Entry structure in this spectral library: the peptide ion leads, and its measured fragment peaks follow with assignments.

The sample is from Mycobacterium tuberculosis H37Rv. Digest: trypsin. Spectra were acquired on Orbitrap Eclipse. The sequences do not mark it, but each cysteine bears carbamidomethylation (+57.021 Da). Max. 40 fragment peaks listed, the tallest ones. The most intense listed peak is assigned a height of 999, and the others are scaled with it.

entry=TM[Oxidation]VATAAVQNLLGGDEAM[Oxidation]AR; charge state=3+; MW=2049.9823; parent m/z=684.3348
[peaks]
peak 120.080 120
peak 175.119 93 (y1)
peak 181.664 94
peak 200.139 102 (internal VQ-CO)
peak 201.123 52
peak 214.052 70
peak 225.098 57
peak 226.082 53
peak 228.134 80 (internal VQ)
peak 243.108 156 (internal QN)
peak 249.090 160 (b2)
peak 342.177 63 (internal VQN)
peak 348.159 101 (b3)
peak 356.194 52 (internal QNL)
peak 381.197 210
peak 418.700 48
peak 419.196 80 (b4)
peak 464.229 75 (y4)
peak 502.244 163
peak 529.271 77 (y5-CH4SO)
peak 573.269 86 (b6-H2O)
peak 591.281 95 (b6)
peak 593.270 139 (y5)
peak 644.305 288 (b7-H2O)
peak 662.318 393 (b7)
peak 701.324 128 (y7-CH4SO)
peak 731.314 54
peak 743.374 137 (b8-H2O)
peak 758.343 635 (y8-CH4SO)
peak 761.387 226 (b8)
peak 765.319 182 (y7)
peak 822.341 999 (y8)
peak 871.427 387 (b9-H2O)
peak 889.443 106 (b9)
peak 935.425 490 (y9)
peak 985.483 50 (b10-H2O)
peak 1003.484 113 (b10)
peak 1048.521 53
peak 1098.560 82 (b11-H2O)
peak 1162.546 61 (y11)
//
Confidence in the match: 99%

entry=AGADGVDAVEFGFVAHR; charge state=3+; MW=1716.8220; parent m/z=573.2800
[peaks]
peak 119.049 101
peak 120.081 219 (F immonium)
peak 129.065 133 (b2)
peak 136.076 69
peak 143.081 140
peak 155.081 66
peak 171.113 79
peak 175.119 132 (y1)
peak 181.662 100
peak 183.149 99
peak 187.072 74
peak 191.085 107
peak 199.108 96
peak 201.123 77
peak 244.093 109 (internal GAD)
peak 263.139 999
peak 312.191 280
peak 343.163 74 (internal ADGV)
peak 376.224 213
peak 383.217 145 (y3)
peak 482.283 101 (y4)
peak 531.283 73 (y9++)
peak 537.932 68
peak 545.326 87
peak 624.316 146 (y11++)
peak 629.348 95 (y5)
peak 686.377 253 (y6)
peak 687.372 97
peak 747.399 150
peak 833.445 271 (y7)
peak 859.408 104
peak 919.484 88
peak 935.484 116
peak 958.477 127
peak 962.488 374 (y8)
peak 1012.505 81
peak 1013.495 114
peak 1061.556 137 (y9)
peak 1158.592 107
peak 1247.634 75 (y11)
//
Confidence in the match: 99%